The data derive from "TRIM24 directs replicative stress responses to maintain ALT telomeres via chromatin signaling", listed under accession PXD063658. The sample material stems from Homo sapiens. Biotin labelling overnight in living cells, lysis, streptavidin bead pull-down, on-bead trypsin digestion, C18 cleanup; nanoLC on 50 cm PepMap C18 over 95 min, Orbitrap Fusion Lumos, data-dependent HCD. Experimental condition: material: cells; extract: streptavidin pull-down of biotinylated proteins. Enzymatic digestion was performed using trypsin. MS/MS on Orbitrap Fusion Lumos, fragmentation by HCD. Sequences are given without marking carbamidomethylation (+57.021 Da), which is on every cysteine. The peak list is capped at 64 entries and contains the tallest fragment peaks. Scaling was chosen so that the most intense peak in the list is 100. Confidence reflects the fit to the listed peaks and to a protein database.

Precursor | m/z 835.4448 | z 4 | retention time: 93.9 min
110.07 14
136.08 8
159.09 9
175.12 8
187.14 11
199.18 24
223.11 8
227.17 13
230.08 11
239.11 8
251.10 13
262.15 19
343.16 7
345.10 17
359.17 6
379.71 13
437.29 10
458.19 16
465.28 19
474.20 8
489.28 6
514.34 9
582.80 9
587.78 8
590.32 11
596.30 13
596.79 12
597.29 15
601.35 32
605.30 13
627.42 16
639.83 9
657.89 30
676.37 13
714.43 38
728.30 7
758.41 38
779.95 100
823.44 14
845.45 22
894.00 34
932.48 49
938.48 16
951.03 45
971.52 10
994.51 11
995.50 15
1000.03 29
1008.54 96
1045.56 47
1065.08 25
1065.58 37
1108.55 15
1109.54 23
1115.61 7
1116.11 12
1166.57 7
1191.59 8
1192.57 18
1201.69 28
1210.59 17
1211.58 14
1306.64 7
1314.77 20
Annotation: -
Candidates, best first: not identified